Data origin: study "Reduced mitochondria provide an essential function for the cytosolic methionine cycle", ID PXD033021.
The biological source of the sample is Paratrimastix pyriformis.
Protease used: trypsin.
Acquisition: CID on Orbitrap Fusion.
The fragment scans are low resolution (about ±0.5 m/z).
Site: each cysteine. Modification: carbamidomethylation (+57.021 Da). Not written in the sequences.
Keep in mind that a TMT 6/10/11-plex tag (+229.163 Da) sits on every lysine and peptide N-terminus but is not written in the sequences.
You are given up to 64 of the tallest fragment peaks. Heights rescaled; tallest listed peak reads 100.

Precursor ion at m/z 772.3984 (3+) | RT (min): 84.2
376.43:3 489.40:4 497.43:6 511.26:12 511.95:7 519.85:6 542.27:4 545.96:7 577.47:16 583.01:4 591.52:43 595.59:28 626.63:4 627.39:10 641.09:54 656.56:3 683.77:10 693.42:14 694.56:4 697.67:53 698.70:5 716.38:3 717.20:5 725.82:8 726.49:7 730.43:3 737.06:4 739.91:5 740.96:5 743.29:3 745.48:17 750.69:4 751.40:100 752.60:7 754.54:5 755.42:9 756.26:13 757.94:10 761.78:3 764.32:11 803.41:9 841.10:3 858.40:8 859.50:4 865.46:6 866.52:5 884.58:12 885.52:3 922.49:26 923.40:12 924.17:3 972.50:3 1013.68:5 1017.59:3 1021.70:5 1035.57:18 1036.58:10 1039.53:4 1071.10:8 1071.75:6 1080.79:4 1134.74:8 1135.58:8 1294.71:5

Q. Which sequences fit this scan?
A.
  LAQLTQHCVIGTAGM(ox)QADR	99%

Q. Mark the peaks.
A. 489.40: y4+; 511.26: b7++; 591.52: b8++; 641.09: b9++; 693.42: y6+; 694.56: y6+ 13C; 697.67: b10++; 716.38: y13++; 725.82: b11++; 764.32: y7+; 865.46: y8+; 884.58: b6+; 885.52: b6+ 13C; 922.49: y9+; 923.40: y9+ 13C; 1013.68: b17++; 1021.70: b7+; 1035.57: y10+; 1036.58: y10+ 13C; 1071.10: b18++; 1134.74: y11+; 1294.71: y12+

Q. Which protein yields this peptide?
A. Proteasome subunit beta (PAPYR_9917, A0ABQ8U765), residues 57 to 75.

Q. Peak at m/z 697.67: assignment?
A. You are looking at b10++ at m/z 697.67, which corresponds to the first 10 residues (LAQLTQHCVI), charge 2+.

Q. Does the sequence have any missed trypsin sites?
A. The peptide contains none.

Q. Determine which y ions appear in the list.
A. y4, y6, y7, y8, y9, y10, y11, y12 and y13.